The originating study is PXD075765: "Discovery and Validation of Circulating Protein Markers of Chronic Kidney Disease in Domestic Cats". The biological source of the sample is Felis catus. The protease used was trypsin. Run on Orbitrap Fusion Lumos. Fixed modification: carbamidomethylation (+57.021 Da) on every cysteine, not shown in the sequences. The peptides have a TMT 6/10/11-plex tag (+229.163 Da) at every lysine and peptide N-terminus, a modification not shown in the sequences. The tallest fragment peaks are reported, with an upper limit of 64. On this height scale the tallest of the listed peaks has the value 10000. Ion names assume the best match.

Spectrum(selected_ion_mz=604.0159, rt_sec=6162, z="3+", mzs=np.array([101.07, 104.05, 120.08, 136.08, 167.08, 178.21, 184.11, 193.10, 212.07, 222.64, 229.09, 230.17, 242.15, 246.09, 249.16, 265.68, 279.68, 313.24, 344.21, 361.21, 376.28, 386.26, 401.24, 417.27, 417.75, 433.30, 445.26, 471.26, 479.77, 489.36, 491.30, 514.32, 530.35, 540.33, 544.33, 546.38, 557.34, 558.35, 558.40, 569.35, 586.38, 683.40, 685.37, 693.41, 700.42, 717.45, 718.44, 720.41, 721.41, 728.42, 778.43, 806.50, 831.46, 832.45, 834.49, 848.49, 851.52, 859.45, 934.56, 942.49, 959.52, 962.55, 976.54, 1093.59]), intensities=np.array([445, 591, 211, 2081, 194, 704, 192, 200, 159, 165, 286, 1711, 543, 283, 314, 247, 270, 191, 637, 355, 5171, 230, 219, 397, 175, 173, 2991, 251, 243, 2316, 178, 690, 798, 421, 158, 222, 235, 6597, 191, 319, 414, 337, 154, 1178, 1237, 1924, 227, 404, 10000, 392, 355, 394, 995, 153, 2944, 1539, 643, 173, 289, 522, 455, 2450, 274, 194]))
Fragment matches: {"101.07": "immonium Q", "104.05": "immonium M", "136.08": "immonium Y", "229.09": "NN internal", "230.17": "cleaved tag", "242.15": "LQ internal", "246.09": "MN internal", "344.21": "b1", "376.28": "y1", "417.27": "a2", "445.26": "b2", "489.36": "y2", "530.35": "a3", "540.33": "b3-H2O", "558.35": "b3", "586.38": "y3-NH3", "683.40": "y9++", "693.41": "a4", "700.42": "y4-NH3", "717.45": "y4", "721.41": "b4", "806.50": "a5", "831.46": "y5-NH3", "834.49": "b5", "848.49": "y5", "934.56": "a6", "959.52": "y6-NH3", "962.55": "b6", "976.54": "y6", "1093.59": "b7"}
Potential peptides:
#1 NTLYLQMNNLK (very strong, 99%)
Monoisotopic mass: 1809.0224 Da
Matched intensity: 84%
Bonds covered: 9 of 10
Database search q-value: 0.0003
Precursor neutral mass: 1809.026 Da